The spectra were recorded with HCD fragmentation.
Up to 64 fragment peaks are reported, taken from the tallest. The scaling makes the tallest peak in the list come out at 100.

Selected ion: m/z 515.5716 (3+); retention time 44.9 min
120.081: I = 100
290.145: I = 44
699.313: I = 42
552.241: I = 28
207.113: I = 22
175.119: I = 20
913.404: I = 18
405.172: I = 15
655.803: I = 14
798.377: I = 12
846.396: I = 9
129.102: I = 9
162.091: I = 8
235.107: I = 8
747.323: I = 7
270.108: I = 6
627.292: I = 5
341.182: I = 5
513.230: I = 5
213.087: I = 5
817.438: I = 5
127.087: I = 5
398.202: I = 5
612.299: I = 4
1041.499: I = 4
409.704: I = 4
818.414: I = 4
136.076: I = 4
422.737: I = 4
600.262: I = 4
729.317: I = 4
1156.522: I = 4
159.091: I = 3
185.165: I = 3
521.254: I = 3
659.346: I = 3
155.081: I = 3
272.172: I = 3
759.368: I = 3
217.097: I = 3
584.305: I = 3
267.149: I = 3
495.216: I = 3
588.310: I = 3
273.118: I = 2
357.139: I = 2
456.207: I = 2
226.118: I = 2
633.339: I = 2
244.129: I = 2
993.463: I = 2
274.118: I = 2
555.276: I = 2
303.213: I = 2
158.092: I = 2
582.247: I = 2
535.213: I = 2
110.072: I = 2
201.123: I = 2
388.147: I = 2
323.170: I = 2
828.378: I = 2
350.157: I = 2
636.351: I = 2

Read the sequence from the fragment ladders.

Precursor record: m/z 515.5716 | charge 3+ | neutral mass 1543.693 Da.

y series from the C-terminal end, starting value H2O + H+ (19.018):
y1 175.119: +156.101 = R
y2 290.145: +115.026 = D
y3 405.172: +115.027 = D
y4 552.241: +147.069 = F
y5 699.313: +147.072 = F
y6 798.377: +99.064 = V
y7 913.404: +115.027 = D
y8 1041.499: +128.095 = K
y9 1156.522: +115.023 = D
What remains between the final y ion and the whole peptide (MH+)? 388.18 = an unread stretch

The b series goes from the N-terminus, and its starting value is a proton (1.007):
b2 235.107: +234.100 = possibly A + Y, or F + S, or H + P
b? 747.323: +512.216 = an unread stretch
b? 846.396: +99.073 = V
b? 993.463: +147.067 = F

Between the cleavages of b 235.107 and y 1156.522, by the precursor mass: 154.08 = possibly G + P

Combined: [234.100 Da][154.08 Da]DKDVFFDDR. These steps give only the mass of each gap.

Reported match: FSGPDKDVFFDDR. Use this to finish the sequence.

234.100 = FS (calculated 234.100)
154.08 = GP (calculated 154.074)
The whole peptide comes to 1543.694 Da, against 1543.693 measured.

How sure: firm
Annotation: {"175.119": "y1", "290.145": "y2", "405.172": "y3", "552.241": "y4", "699.313": "y5", "350.157": "y5++", "798.377": "y6", "913.404": "y7", "1041.499": "y8", "521.254": "y8++", "1156.522": "y9", "627.292": "y10++", "655.803": "y11++", "235.107": "b2", "747.323": "b7", "846.396": "b8", "993.463": "b9", "158.092": "y1-NH3", "273.118": "y2-NH3", "388.147": "y3-NH3", "535.213": "y4-NH3", "217.097": "b2-H2O", "274.118": "b3-H2O", "729.317": "b7-H2O", "207.113": "a2", "127.087": "int(GP-CO)", "155.081": "int(GP)", "213.087": "int(PD)", "244.129": "int(DK)", "270.108": "int(GPD)", "341.182": "int(PDK)", "357.139": "int(SGPD)", "398.202": "int(GPDK)", "456.207": "int(PDKD)", "555.276": "int(PDKDV)", "120.081": "immonium F"}